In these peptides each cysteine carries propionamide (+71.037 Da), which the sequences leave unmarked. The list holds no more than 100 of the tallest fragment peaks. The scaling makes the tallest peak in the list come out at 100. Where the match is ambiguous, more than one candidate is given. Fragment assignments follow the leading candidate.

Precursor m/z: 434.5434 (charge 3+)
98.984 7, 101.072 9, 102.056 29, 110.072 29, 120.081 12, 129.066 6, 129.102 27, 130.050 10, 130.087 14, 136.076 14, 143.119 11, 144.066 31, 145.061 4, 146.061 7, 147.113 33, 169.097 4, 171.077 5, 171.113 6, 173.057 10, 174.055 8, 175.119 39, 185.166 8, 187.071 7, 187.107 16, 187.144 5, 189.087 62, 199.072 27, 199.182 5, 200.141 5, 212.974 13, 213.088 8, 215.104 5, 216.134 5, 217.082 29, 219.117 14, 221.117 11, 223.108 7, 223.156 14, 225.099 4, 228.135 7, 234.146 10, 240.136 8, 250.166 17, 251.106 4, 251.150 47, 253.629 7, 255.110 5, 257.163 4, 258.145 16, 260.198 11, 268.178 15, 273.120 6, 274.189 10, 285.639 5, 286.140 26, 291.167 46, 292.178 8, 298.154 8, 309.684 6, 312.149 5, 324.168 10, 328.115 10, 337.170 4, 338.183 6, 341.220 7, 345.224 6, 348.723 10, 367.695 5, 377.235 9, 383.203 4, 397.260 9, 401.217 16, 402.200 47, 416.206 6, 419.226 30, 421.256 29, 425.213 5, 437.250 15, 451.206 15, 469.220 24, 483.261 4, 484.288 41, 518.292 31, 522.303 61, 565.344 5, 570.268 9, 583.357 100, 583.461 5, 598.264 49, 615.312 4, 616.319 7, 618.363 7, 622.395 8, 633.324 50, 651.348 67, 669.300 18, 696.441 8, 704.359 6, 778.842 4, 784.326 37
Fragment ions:
101.07: Imm-Q
102.06: Imm-E
110.07: Imm-H
129.10: y1-H2O
130.09: y1-NH3
147.11: y1
216.13: y2-H2O
223.16: a2
234.15: y2
251.15: b2
255.11: int. QGS-H2O
273.12: int. QGS
286.14: int. ADV
291.17: y3
401.22: y4-H2O
402.20: y4-NH3
419.23: y4
451.21: b3-H2O
469.22: b3
518.29: y5
570.27: a4
598.26: b4
615.31: y6-H2O
633.32: y6
669.30: b5
704.36: y7
784.33: b6
First choice: HLW[+31.9898]EADVQGSK
Posterior probability: 90%
Mods: dioxidation on W3
Calculated monoisotopic mass: 1300.6048 Da
Mass error: +2.8 ppm
Explained intensity: 39%
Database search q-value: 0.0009
From protein: Argininosuccinate lyase (ASL, Q3SZJ0)
Residues: 33-43
Taxon: Bos taurus
Stretches of unproven order: H1-L2

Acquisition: Sample from Bos taurus. The sample: strain: German Holstein; material: kidney cortex and medulla; medium: total mixed ration, 15% crude protein. Digested with trypsin. Spectrometer: Q Exactive HF.